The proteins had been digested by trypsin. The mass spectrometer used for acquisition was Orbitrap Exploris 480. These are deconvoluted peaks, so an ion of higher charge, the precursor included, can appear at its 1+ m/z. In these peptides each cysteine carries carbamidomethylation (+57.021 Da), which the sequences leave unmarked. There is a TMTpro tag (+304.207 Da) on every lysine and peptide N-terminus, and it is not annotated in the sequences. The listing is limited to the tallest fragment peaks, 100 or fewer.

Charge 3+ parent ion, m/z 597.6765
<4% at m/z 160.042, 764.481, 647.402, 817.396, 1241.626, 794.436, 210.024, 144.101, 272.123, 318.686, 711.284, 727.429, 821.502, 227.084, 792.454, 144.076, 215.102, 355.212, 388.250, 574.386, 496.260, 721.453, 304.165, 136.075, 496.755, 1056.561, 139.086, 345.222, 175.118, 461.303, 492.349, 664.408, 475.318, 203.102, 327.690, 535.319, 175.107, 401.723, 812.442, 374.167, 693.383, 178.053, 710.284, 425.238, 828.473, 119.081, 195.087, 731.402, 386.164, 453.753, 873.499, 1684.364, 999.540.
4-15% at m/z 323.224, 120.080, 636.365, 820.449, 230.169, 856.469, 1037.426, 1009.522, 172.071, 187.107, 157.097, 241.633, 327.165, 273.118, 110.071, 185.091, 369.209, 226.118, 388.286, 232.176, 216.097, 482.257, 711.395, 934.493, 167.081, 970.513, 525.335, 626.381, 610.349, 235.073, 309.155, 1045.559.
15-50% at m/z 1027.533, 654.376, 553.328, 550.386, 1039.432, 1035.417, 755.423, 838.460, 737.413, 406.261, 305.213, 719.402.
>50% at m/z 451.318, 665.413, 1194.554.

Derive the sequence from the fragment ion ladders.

The neutral mass is 1790.008 Da for the 3+ precursor at m/z 597.6765.

Reading the y ions from the C-terminus, with water plus a proton (19.018) as the start:
y1 451.318: +432.300 = K(+304.21)
y2 550.386: +99.068 = V
y3 665.413: +115.027 = D
y4 764.481: +99.068 = V
y5 821.502: +57.021 = G
Difference between MH+ and the last y ion: 969.51 = a gap of unknown composition

b series, read from the N-terminus, beginning at a proton (1.007):
b1 406.261: +405.254 = T with the terminal +304.21
b2 553.328: +147.067 = F
b3 654.376: +101.048 = T
b4 755.423: +101.047 = T
b5 856.469: +101.046 = T
b6 970.513: +114.044 = N
b7 1027.533: +57.020 = G
b9 1241.626: +214.093 = tentatively D + V, order unknown
Subtract the last b ion from the whole peptide (MH+, less water): 531.38 = tentatively K(+304.21) + V, order unknown

We match the spectrum to TFTTTNGVDVK, calculated mass 1790.007 Da.

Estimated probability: 0.99
Assignments: F immonium (120.080), int NG-CO (144.076), int GV (157.097), int NG (172.071), int TT-CO (175.107), int TT-H2O (185.091), int VD-CO (187.107), int TT (203.102), int VD (215.102), int TN (216.097), int GVD (272.123), int TNG (273.118), whole tag (305.213), int TTNG (374.167), int NGVD (386.164), b1 (406.261), y1 (451.318), a2 (525.335), b2-H2O (535.319), y2 (550.386), b2 (553.328), a3 (626.381), b3-H2O (636.365), y3-H2O (647.402), b3 (654.376), y3 (665.413), y10++ (693.383), a4 (727.429), b4-H2O (737.413), b4 (755.423), y4 (764.481), y5 (821.502), a5 (828.473), b5-H2O (838.460), b5 (856.469), b6 (970.513), a7 (999.540), b7-H2O (1009.522), b7 (1027.533), b9 (1241.626)